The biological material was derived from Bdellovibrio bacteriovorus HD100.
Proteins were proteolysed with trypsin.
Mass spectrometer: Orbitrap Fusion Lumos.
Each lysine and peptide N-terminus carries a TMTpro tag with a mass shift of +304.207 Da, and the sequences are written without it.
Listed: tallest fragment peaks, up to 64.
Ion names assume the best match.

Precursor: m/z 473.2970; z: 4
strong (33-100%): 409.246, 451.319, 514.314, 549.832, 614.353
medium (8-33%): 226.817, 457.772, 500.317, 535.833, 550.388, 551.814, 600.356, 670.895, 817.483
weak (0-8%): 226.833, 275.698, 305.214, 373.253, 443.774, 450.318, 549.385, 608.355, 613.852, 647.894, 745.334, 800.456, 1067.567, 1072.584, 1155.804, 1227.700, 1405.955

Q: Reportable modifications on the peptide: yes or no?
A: The answer is no.

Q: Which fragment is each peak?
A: 451.319 is y(1), 550.388 is y(2), 275.698 is y(2)(2+), 817.483 is b(4), 409.246 is b(4)(2+), 457.772 is b(5)(2+), 514.314 is b(6)(2+), 549.832 is b(7)(2+), 1227.700 is b(8), 614.353 is b(8)(2+), 670.895 is b(9)(2+), 800.456 is b(4)-17, 305.214 is whole tag

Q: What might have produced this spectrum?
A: RLQDPLAELVK
Match confidence: almost certain, 99%

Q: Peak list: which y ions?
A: y1 and y2.